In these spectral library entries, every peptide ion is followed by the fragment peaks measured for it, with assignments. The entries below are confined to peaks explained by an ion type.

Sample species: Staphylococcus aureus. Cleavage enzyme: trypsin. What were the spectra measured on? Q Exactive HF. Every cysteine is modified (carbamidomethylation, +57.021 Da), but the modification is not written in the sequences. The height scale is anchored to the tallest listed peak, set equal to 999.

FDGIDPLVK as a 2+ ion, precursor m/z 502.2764
```
70.07 = 86 "P immonium"
72.08 = 119 "V immonium"
84.08 = 51 "K-NH3 immonium"
86.10 = 287 "L/I immonium"
120.08 = 999 "F immonium"
129.10 = 96 "y1-H2O"
130.09 = 48 "y1-NH3"
147.11 = 78 "y1"
183.15 = 61 "int PL-CO"
201.12 = 230 "int ID-CO"
211.14 = 142 "int PL"
228.17 = 27 "y2-H2O"
229.12 = 22 "int ID"
235.11 = 112 "a2"
246.18 = 107 "y2"
263.10 = 77 "b2"
286.14 = 25 "int DGI"
310.21 = 56 "int PLV"
320.12 = 33 "b3"
326.17 = 69 "int IDP"
359.27 = 24 "y3"
383.19 = 36 "int GIDP"
401.17 = 18 "int DGID"
425.24 = 19 "int DPLV"
456.32 = 218 "y4"
571.35 = 22 "y5"
741.45 = 34 "y7"
```
Probability: 0.99

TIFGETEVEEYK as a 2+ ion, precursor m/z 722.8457
```
102.06 = 84 "E immonium"
120.08 = 324 "F immonium"
129.10 = 79 "y1-H2O"
130.09 = 47 "y1-NH3"
136.08 = 42 "Y immonium"
147.11 = 96 "y1"
177.10 = 36 "int FG-CO"
187.07 = 40 "int GE"
187.14 = 999 "a2"
201.12 = 35 "int EV-CO"
205.10 = 88 "int FG"
213.09 = 39 "int ET-H2O"
215.14 = 227 "b2"
229.12 = 59 "int EV"
231.10 = 67 "int ET"
241.08 = 70 "int EE-H2O"
259.09 = 78 "int EE"
270.11 = 29 "int GET-H2O"
288.12 = 29 "int GET"
310.18 = 118 "y2"
312.16 = 32 "int TEV-H2O"
330.17 = 49 "int TEV"
334.14 = 45 "int FGE"
358.16 = 51 "int EVE"
421.21 = 66 "y3-H2O"
439.22 = 47 "y3"
550.25 = 43 "y4-H2O"
568.26 = 94 "y4"
667.33 = 77 "y5"
796.37 = 31 "y6"
897.42 = 62 "y7"
1083.48 = 81 "y9"
1230.55 = 65 "y10"
```
Probability: 0.99